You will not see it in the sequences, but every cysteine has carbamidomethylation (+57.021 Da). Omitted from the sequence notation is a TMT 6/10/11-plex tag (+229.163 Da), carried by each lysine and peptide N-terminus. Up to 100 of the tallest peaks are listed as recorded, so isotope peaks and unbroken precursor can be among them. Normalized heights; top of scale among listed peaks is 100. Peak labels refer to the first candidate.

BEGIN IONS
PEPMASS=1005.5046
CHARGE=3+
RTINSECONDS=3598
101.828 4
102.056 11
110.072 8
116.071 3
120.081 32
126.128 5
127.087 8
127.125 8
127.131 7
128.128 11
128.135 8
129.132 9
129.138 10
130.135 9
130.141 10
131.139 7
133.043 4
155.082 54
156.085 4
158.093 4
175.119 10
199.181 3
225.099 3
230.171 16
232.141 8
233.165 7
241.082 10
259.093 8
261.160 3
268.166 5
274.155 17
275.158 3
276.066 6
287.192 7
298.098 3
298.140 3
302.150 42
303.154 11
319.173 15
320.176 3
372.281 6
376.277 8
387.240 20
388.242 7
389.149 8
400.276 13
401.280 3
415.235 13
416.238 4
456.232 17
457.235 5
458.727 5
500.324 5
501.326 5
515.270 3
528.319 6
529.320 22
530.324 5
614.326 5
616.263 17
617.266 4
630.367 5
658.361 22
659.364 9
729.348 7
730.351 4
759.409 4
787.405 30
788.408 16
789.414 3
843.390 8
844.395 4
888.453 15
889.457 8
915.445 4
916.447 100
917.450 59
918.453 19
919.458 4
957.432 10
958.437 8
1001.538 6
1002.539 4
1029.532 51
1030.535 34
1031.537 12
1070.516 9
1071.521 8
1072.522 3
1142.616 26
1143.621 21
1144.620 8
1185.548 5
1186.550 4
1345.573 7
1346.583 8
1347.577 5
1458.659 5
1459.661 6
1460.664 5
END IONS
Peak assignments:
ion	m/z
y1 +R	175.119
y2 +G	232.141
y3 +S	319.173
y4 +H	456.232
y5 +C	616.263
y6 +L	729.348
y7 +N	843.390
y8 +N	957.432
y9 +L	1070.516
y10 +D	1185.548
y11 +C	1345.573
y12 +L	1458.659
b1 +G	287.192
b2 +I	400.276
b3 +E	529.320
b4 +E	658.361
b5 +E	787.405
b6 +E	916.447
b7 +I	1029.532
b8 +L	1142.616
y1-17	158.093
a2	372.281
a4	630.367
a5	759.409
a6	888.453
a7	1001.538
int(PG-28)	127.087
int(PG)	155.082
int(HS)	225.099
int(FI-28)	233.165
int(EE-18)	241.082
int(EE)	259.093
int(FI)	261.160
int(LPG)	268.166
int(CD)	276.066
int(CH)	298.098
int(PGF)	302.150
int(LCD)	389.149
int(LPGF)	415.235
int(PGFIL)	528.319
immonium E	102.056
immonium H	110.072
immonium F	120.081
immonium C(cam)	133.043
tag ion	230.171
reporter ion	126.128
reporter ion	127.125
reporter ion	127.131
reporter ion	128.128
reporter ion	128.135
reporter ion	129.132
reporter ion	129.138
reporter ion	130.135
reporter ion	130.141
reporter ion	131.139
int(PG) isotope	156.085
int(PGF) isotope	303.154
y3 isotope	320.176
b2 isotope	401.280
int(LPGF) isotope	416.238
y4 isotope	457.235
b3 isotope	530.324
y5 isotope	617.266
b4 isotope	659.364
y6 isotope	730.351
b5 isotope	788.408
b5 2nd isotope	789.414
y7 isotope	844.395
a6 isotope	889.457
b6 isotope	917.450
b6 2nd isotope	918.453
b6 3rd isotope	919.458
y8 isotope	958.437
a7 isotope	1002.539
b7 isotope	1030.535
b7 2nd isotope	1031.537
y9 isotope	1071.521
y9 2nd isotope	1072.522
b8 isotope	1143.621
b8 2nd isotope	1144.620
y10 isotope	1186.550
y11 isotope	1346.583
y11 2nd isotope	1347.577
y12 isotope	1459.661
y12 2nd isotope	1460.664
Possible peptides:
* GIEEEEILPGFILCDLNNLCHSGR: 99%
PTMs: only the fixed ones
Elemental formula: C127[13C]4H209N34[15N]O42S2
Theoretical neutral mass: 3013.4840 Da
Precursor error: +2.6 ppm
Backbone bonds with an ion: 20 of 23
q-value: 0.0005
From protein: Eukaryotic peptide chain release factor GTP-binding subunit ERF3A (Gspt1, Q8R050)
Protein positions: 505-528
Taxon: Mus musculus
Stretches of unproven order: P9-I12

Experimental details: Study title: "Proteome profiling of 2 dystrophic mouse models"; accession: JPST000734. Sample: Mus musculus. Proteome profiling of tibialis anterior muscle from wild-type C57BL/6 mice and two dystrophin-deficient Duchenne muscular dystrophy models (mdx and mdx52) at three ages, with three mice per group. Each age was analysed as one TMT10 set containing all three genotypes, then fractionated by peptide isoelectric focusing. Experimental condition: strain: C57BL/6 background; material: tibialis anterior muscle; health: mixed: healthy and Duchenne muscular dystrophy models; time: 16 weeks of age; multiplexed genotypes: wild type, mdx, mdx52 (3 mice each); fraction: IEF fraction 34. Proteolysis was carried out with trypsin. Precursors were fragmented using HCD; instrument: Q Exactive.